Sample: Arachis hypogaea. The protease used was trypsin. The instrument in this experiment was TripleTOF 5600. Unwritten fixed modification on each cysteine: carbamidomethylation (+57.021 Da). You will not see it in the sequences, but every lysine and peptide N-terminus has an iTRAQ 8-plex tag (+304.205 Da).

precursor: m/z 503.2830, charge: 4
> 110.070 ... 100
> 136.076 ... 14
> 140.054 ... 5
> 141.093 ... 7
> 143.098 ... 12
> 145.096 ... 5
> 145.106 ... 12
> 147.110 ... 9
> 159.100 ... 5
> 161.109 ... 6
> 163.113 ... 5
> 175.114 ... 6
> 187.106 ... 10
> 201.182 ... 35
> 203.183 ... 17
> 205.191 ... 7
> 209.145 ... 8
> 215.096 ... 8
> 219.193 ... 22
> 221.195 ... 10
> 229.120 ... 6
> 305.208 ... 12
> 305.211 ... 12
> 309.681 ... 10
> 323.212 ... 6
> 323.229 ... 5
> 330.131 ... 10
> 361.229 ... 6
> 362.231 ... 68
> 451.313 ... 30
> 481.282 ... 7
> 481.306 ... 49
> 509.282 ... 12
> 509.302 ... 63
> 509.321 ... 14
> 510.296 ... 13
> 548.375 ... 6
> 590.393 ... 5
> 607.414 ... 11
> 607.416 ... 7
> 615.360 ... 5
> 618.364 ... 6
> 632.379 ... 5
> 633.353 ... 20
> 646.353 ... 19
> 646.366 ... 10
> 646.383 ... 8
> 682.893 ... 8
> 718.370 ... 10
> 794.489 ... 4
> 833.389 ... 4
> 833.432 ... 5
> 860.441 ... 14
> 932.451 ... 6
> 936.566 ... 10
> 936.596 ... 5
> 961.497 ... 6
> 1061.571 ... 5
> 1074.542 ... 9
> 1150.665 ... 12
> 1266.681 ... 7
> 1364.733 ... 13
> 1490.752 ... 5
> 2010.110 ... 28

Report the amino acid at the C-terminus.
Lysine, symbol K.

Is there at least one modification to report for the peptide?
No, none.

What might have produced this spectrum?
GFHVDVDLTDRK - very strong, 99%

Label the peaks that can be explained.
H immonium 110.070; cleaved tag 305.211; b1 362.231; y1 451.313; a2 481.306; b2 509.302; y2-NH3 590.393; y2 607.416; a3 618.364; y8++ 633.353; b3 646.366; y9++ 682.893; b5 860.441; y5 936.566; b7 1074.542; y7 1150.665; y9 1364.733; parent 2010.110

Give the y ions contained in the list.
y1, y2, y5, y7, y8 and y9.